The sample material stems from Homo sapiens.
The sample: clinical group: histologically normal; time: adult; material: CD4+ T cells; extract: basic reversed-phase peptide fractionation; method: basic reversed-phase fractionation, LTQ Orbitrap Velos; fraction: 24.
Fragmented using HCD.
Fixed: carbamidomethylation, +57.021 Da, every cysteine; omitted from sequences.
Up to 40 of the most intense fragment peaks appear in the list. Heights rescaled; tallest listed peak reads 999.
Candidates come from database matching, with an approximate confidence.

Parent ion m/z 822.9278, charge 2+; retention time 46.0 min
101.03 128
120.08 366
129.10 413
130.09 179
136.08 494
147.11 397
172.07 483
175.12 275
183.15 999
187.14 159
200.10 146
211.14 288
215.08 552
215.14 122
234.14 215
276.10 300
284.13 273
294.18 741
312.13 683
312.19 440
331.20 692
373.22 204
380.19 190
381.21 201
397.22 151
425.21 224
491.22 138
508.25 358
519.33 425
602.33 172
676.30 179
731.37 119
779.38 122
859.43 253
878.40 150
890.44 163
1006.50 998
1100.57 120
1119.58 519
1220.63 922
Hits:
- (+43.01)-GNPITIFQERDPSK 99%
Modified residues: carbamylation on the N-terminus; Chemical formula: C71H113N21O24; Theoretical neutral mass: 1643.8267 Da; Error: +8.7 ppm; Intensity explained: 74%; From protein: Glyceraldehyde-3-phosphate dehydrogenase (GAPDH, P04406); Residues: 71-84; Organism: Homo sapiens; Neutral mass: 1643.841 Da
Peak labels: 147.11 [y1] | 234.14 [y2] | 331.20 [y3] | 602.33 [y5] | 731.37 [y6] | 859.43 [y7] | 1006.50 [y8] | 1119.58 [y9] | 1220.63 [y10] | 101.03 [b1] | 215.08 [b2] | 312.13 [b3] | 425.21 [b4] | 129.10 [y1-H2O] | 130.09 [y1-NH3] | 508.25 [b5-H2O] | 284.13 [a3] | 397.22 [a4] | 183.15 [internal PI-CO] | 187.14 [internal IT-CO] | 211.14 [internal PI] | 215.14 [internal IT] | 294.18 [internal PIT-H2O] | 312.19 [internal PIT] | 120.08 [immonium F]